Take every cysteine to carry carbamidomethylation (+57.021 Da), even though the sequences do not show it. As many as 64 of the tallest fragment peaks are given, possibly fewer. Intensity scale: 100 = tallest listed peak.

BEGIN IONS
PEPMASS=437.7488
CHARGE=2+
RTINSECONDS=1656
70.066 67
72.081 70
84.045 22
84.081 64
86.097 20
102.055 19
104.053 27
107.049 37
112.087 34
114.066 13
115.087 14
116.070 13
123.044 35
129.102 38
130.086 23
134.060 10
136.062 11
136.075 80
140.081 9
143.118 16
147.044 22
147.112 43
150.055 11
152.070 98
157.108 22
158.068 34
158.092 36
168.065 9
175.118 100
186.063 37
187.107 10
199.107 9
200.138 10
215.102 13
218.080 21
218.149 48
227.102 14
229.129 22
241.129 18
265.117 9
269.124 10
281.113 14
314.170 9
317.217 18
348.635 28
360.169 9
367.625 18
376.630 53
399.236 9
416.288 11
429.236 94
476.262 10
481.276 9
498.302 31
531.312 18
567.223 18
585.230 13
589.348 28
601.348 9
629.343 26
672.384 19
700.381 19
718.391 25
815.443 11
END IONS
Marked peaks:
175.12 y1
476.26 y4
589.35 y5
718.39 y6
399.24 b3
498.30 b4
629.34 b5
700.38 b6
157.11 y1-H2O
158.09 y1-NH3
229.13 y2-NH3
360.17 y3-NH3
269.12 b2-NH3
481.28 b4-NH3
601.35 a5
672.38 a6
429.24 precursor-NH3++
72.08 imm V
84.05 imm E-H2O
86.10 imm L/I
102.06 imm E
104.05 imm M
112.09 imm R-NH3
ID: RELVMAR
Conf.: very strong, 99%
Alternatives: none close
Formula: C36H67N13O10S; Theoretical neutral mass: 873.4855 Da; Explained intensity: 39%; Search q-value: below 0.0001; Protein: Acetolactate synthase small subunit, mitochondrial (ILV6, P25605); Protein positions: 159-165; Species: Saccharomyces cerevisiae; Measured neutral mass: 873.483 Da; Stretches of unproven order: none

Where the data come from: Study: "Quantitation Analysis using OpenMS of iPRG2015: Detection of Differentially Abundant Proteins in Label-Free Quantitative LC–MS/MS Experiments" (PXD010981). Species: Saccharomyces cerevisiae. Recorded for this sample: strain: S288c (ATCC 204508); material: tryptic digest of whole cells with spiked-in protein digests; spike-in mixture: sample 1. Protein digestion was performed with trypsin. MS/MS on Q Exactive, fragmentation by HCD.